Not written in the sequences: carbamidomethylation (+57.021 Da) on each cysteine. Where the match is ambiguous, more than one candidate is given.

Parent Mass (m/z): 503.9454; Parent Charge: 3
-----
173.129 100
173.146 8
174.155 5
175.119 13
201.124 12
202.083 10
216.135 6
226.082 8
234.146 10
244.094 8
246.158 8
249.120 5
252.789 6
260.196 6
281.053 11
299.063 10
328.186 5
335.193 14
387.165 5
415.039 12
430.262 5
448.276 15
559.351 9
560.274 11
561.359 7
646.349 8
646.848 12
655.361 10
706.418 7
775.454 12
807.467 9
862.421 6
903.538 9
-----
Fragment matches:
173.129  a(2)
448.276  y(4)
335.193  y(3)
775.454  y(7)
201.124  b(2)
646.848  y(11)-NH3(2+)
655.361  y(11)(2+)
234.146  y(2)
903.538  y(8)
646.349  y(11)-H2O(2+)
226.082  int. EN-H2O
244.094  int. EN
561.359  y(5)
216.135  y(2)-H2O
328.186  int. DVI
430.262  y(4)-H2O
Best candidate: SIENYKDVILTSK
Reliability: high
PTMs: none; Theoretical neutral mass: 1508.8086 Da; Share of listed intensity explained: 63%; Observed mass: 1508.814 Da; Residues whose order the peaks leave open: S1-I2, E3-Y5, D7-V8, S12-K13

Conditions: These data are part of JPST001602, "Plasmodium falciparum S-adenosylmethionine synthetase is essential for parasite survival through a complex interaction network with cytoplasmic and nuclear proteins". Sample conditions: organism: Plasmodium falciparum; strain: NF54; extract: streptavidin pull-down of biotinylated proteins; method: nanoLC-MS/MS Orbitrap Exploris 480 DDA positive mode. Proteins were subjected to digestion with trypsin. The spectra were recorded with HCD fragmentation.